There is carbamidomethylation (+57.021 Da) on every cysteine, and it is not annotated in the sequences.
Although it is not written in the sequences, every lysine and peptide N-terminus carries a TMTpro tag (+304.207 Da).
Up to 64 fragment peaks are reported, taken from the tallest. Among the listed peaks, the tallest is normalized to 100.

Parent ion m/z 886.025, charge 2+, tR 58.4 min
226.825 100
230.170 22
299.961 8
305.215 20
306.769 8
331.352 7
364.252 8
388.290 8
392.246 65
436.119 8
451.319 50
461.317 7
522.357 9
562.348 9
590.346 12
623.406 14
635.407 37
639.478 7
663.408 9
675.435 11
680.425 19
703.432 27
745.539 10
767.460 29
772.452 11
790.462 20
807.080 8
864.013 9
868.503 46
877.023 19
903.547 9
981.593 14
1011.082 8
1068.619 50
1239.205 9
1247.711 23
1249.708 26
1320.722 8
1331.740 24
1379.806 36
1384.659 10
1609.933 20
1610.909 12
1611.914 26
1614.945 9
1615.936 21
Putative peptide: SPTISITSGTAK (high)
PTMs: only the fixed ones; Calculated monoisotopic mass: 1770.0384 Da; Explained intensity: 53%; Protein's organism: Bdellovibrio bacteriovorus; Residues the ladder does not order: P2-T3
Matched peaks: 305.215 = tag ion | 364.252 = a1 | 392.246 = b1 | 451.319 = y1 | 522.357 = y2 | 562.348 = a3 | 590.346 = b3 | 623.406 = y3 | 675.435 = a4 | 680.425 = y4 | 703.432 = b4 | 767.460 = y5 | 772.452 = b5-H2O | 790.462 = b5 | 868.503 = y6 | 877.023 = prec-H2O 2+ | 903.547 = b6 | 981.593 = y7 | 1068.619 = y8 | 1320.722 = b11 | 1379.806 = y11

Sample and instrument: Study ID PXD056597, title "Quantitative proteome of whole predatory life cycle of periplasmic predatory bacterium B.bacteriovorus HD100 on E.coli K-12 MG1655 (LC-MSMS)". The biological source of the sample is Bdellovibrio bacteriovorus HD100. Recorded for this sample: strain: HD100 and K-12 MG1655; material: cell pellet; genotype: wild type; medium: Ca/HEPES buffer. Cleaved with trypsin. Instrument = Orbitrap Fusion Lumos.